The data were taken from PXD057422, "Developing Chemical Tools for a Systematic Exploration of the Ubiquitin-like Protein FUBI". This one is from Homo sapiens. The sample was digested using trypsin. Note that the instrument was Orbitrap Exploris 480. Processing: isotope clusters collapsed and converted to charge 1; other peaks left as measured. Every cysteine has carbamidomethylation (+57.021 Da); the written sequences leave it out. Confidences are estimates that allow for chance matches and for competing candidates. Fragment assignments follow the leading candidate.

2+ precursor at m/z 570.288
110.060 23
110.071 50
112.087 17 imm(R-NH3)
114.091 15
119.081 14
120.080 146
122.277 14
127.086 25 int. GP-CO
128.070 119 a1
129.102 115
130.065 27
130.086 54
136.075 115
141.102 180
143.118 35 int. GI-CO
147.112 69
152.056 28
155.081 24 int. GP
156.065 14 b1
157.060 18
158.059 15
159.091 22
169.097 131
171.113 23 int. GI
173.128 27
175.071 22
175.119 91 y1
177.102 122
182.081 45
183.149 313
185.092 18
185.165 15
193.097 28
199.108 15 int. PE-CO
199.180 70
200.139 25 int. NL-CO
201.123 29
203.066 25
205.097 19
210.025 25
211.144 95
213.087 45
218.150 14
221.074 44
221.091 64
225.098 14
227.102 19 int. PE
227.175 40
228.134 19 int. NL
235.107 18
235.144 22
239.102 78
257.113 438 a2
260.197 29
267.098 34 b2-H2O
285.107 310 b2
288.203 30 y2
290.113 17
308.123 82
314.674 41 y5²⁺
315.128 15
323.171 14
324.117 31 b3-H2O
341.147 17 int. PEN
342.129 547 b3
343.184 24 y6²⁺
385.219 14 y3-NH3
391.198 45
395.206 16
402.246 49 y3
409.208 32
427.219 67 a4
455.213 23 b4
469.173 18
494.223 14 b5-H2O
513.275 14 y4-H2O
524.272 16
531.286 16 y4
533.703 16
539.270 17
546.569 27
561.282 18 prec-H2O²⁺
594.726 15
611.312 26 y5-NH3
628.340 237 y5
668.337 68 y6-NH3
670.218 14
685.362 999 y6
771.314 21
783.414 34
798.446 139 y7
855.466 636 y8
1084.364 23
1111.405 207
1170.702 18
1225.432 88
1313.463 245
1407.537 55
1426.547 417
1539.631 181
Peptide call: (+26)-EEGIGPENLR (strong)
Explained intensity: 52%
Cleavages seen: 9 of 9
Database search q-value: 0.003
Protein: Acetyl-CoA carboxylase 1 (ACACA, Q13085)
Taxon: Homo sapiens
Neutral mass: 1138.561 Da